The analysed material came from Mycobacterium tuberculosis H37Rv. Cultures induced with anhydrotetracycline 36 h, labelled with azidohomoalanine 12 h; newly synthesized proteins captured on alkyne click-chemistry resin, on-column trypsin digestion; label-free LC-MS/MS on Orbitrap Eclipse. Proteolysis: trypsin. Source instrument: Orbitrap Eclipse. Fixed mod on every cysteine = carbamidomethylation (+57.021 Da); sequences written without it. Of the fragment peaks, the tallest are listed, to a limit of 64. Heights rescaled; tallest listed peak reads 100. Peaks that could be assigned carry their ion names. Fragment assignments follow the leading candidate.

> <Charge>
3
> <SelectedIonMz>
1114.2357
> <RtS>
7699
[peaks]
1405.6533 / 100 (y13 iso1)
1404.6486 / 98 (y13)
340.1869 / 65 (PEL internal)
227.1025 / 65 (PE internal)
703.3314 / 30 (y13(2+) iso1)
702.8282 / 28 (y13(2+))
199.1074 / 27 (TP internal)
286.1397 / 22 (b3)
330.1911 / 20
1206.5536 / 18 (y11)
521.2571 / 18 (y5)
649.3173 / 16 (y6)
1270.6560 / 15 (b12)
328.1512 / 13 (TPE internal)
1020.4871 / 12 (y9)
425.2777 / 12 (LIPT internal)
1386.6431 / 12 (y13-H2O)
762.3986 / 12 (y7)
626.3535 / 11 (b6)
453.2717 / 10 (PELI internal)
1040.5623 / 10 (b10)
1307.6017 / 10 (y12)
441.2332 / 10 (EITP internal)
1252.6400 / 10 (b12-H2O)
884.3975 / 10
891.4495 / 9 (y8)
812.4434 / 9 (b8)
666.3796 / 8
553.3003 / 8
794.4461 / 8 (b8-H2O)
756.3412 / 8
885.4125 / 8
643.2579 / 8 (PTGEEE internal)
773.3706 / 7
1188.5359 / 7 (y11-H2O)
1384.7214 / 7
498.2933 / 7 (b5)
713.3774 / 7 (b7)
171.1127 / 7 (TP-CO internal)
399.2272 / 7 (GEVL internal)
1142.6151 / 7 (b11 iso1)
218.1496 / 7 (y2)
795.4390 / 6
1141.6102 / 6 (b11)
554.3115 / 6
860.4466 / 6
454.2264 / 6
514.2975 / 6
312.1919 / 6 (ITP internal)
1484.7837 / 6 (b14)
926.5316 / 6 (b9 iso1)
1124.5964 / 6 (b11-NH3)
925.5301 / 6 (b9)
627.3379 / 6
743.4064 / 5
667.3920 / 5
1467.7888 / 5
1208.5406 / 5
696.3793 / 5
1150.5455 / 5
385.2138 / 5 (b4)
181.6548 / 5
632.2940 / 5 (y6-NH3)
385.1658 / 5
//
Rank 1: VGEVLQSVLDTEITPELIPTGEEELQSSEAK (secure)
Modifications: none
Formula: C144H238N34O56
Cleavages seen: 20 of 30
Neutral mass: 3339.685 Da
Order not fixed by the main ion series: V1-E3, I13-T14, P15-I18, G21-E22, S27-E29, A30-K31